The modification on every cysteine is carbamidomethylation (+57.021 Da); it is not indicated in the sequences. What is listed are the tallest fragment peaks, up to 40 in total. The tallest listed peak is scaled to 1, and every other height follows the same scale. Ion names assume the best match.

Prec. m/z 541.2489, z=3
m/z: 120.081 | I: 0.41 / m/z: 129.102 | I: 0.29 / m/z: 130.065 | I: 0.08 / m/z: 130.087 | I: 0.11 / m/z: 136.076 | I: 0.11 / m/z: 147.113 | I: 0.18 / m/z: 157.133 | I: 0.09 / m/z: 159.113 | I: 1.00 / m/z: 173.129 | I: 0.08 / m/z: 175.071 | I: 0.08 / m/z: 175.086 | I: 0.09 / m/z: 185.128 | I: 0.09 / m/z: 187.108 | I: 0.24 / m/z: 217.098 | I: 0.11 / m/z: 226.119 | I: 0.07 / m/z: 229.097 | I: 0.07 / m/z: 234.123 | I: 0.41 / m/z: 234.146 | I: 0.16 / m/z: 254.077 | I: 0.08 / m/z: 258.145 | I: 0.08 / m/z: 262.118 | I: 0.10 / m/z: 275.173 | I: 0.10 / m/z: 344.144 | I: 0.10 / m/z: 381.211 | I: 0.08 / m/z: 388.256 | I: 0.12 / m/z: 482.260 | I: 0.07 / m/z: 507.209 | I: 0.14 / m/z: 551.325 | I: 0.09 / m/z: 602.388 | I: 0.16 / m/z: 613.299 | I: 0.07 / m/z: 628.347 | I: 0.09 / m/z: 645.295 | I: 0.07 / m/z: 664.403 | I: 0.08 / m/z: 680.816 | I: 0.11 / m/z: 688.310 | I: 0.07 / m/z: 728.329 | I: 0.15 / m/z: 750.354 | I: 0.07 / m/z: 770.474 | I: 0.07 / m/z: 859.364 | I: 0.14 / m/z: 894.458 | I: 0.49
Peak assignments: 147.113 (y1+) | 234.146 (y2+) | 381.211 (y3+) | 482.260 (y4+) | 613.299 (y5+) | 728.329 (y6+) | 859.364 (y7+) | 645.295 (y11++) | 680.816 (y12++) | 262.118 (b2+) | 129.102 (y1-H2O+) | 130.087 (y1-NH3+) | 234.123 (a2+) | 120.081 (immonium F)
Candidates, best first:
1) NFATSNKMDMTFSK (prob. 99%)
Explained intensity: 38%
Protein match: Apolipoprotein B-100 (APOB, P04114)
Location: 1580-1593
Protein's organism: Homo sapiens
Residues the ladder does not order: N1-F2, T4-K7

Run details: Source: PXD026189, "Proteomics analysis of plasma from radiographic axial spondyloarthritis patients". Species: Homo sapiens. Recorded for this sample: material: depleted plasma; time: baseline; treatment: none (pre-treatment); clinical group: axial spondyloarthritis, responder. Protease for the digest: trypsin. Instrument used: Q Exactive HF.